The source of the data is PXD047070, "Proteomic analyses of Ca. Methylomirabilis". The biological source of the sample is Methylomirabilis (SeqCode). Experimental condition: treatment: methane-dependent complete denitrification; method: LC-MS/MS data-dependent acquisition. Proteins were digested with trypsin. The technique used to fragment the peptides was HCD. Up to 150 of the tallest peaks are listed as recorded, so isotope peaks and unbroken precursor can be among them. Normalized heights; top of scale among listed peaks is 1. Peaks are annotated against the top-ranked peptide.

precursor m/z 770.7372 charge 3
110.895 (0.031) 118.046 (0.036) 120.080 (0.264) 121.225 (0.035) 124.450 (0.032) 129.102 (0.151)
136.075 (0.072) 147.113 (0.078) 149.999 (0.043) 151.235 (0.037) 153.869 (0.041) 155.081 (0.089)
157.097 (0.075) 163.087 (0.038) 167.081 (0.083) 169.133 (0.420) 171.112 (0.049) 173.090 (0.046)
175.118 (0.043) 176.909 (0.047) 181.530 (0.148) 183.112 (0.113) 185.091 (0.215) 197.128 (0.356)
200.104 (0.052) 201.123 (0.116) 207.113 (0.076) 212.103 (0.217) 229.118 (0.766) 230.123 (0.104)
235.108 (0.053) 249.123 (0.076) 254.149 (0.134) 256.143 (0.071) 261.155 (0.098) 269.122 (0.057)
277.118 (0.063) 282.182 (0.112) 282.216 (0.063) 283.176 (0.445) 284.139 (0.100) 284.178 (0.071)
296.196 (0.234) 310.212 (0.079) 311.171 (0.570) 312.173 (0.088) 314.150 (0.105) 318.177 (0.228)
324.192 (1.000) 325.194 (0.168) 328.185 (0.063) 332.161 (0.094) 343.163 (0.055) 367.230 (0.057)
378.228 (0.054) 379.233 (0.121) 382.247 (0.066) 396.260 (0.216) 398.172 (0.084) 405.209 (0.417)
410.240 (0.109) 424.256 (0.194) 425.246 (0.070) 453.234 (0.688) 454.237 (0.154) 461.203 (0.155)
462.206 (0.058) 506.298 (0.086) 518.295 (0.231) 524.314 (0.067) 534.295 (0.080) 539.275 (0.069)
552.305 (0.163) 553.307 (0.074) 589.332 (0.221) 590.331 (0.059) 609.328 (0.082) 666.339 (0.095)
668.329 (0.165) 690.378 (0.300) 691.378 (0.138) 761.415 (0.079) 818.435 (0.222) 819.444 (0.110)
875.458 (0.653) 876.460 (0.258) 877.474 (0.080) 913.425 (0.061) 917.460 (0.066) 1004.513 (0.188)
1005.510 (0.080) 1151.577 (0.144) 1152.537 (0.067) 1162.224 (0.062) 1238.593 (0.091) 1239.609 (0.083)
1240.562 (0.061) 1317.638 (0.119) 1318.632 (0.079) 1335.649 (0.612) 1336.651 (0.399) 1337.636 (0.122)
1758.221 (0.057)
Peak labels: 147.113 y1 +K, 261.155 y3 +GG, 318.177 y4 +G, 405.209 y5 +S, 518.295 y6 +L, 589.332 y7 +A, 690.378 y8 +T, 761.415 y9 +A, 818.435 y10 +G, 875.458 y11 +G, 1004.513 y12 +E, 1151.577 y13 +F, 1238.593 y14 +S, 1335.649 y15 +P, 668.329 y15++, 324.192 b3 +[Gln->pyro-Glu]-QIV, 453.234 b4 +E, 552.305 b5 +V, 609.328 b6 +G, 666.339 b7 +G, 129.102 y1-H2O, 1317.638 y15-H2O, 207.113 b2-H2O, 534.295 b5-H2O, 197.128 a2, 296.196 a3, 155.081 int. GP, 157.097 int. VG, 167.081 int. PS-H2O, 173.090 int. AT, 183.112 int. LS-H2O, 185.091 int. PS, 201.123 int. LS, 212.103 int. GGP, 229.118 int. VE, 235.108 int. SF, 249.123 int. FE-CO, 254.149 int. GPV, 277.118 int. FE, 310.212 int. PVI, 311.171 int. VGGP, 314.150 int. PSF-H2O, 328.185 int. VEV, 332.161 int. PSF, 343.163 int. EVGG, 461.203 int. PSFE, 120.080 imm. F, 230.123 int. VE M+1, 312.173 int. VGGP M+1, 325.194 b3 M+1, 454.237 b4 M+1, 462.206 int. PSFE M+1, 553.307 b5 M+1, 590.331 y7 M+1, 691.378 y8 M+1, 819.444 y10 M+1, 876.460 y11 M+1, 1005.510 y12 M+1, 1318.632 y15-H2O M+1, 1336.651 y15 M+1
Putative peptide: [Gln->pyro-Glu]-QIVEVGGPVIPSFEGGATALSGGGK - very high, 99%
Mods: cyclisation to pyroglutamate on the N-terminus
Molecular formula: C103H164N26O34
Calculated mass: 2309.1903 Da
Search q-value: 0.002
Observed mass: 2309.190 Da